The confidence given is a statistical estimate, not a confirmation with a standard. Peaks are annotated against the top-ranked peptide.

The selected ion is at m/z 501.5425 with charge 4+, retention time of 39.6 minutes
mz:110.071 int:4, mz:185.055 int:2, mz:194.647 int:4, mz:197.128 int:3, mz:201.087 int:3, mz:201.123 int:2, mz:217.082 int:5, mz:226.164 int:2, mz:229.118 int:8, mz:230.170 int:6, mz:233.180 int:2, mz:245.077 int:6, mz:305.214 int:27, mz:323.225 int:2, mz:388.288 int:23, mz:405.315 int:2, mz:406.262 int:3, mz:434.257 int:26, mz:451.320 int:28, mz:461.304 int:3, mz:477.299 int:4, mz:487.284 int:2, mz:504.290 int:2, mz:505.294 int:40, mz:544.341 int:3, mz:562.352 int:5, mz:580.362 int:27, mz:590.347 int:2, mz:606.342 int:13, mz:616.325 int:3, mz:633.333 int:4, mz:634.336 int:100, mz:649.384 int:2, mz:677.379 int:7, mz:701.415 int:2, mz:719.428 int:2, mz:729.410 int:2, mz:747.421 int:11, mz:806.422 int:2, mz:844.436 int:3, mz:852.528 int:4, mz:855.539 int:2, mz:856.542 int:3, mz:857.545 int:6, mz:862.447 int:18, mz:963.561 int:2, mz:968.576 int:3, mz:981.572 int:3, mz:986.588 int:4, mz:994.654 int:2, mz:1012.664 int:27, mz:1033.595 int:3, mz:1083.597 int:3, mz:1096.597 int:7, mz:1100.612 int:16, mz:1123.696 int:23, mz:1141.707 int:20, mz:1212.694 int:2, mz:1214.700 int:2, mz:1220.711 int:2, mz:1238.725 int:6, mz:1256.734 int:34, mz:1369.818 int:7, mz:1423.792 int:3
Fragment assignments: b3 = 634.336, b2 = 505.294, y5 = 1256.734, y1 = 451.320, y2 = 580.362, y3 = 1012.664, tag ion = 305.214, b1 = 434.257, y4-18 = 1123.696, y4 = 1141.707, b5 = 862.447, a3 = 606.342, b4 = 747.421, LD internal = 229.118, DEK[TMTpro] internal = 677.379, y6 = 1369.818, DE internal = 245.077, y5-18 = 1238.725, y2-18 = 562.352, DE-28 internal = 217.082, a2 = 477.299, b7 = 1423.792, b3-18 = 616.325, a1 = 406.262, AE internal = 201.087, b5-18 = 844.436, a4 = 719.428, b2-18 = 487.284, DEK[TMTpro]E internal = 806.422, b4-18 = 729.410, y3-18 = 994.654, LD-28 internal = 201.123, y1^2 = 226.164
Call: [TMTpro]-EAELDEK[TMTpro]EK[TMTpro], probability 0.99
Mods: a TMTpro tag on the N-terminus, a TMTpro tag on K7 and a TMTpro tag on K9; Chemical formula: C69[13C]21H150N14[15N]6O29; Calculated mass: 2002.1404 Da; Error: +0.2 ppm; Matched intensity: 79%; Bond coverage: 8 of 8; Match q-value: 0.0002; Source protein: Ankyrin 2 (Ank2, A0A0G2KAS9); Protein's organism: Rattus norvegicus; Residues the ladder does not order: none

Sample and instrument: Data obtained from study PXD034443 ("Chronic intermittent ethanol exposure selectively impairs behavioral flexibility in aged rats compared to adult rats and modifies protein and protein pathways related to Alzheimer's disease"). Organism(s): Rattus norvegicus. Experimental condition: material: hippocampus; time: young adult (8 weeks old at start); tmt mix: ethanol gavage and water gavage rats; fraction: 16. Enzymatic digestion was performed using trypsin. Data acquired on Q Exactive HF.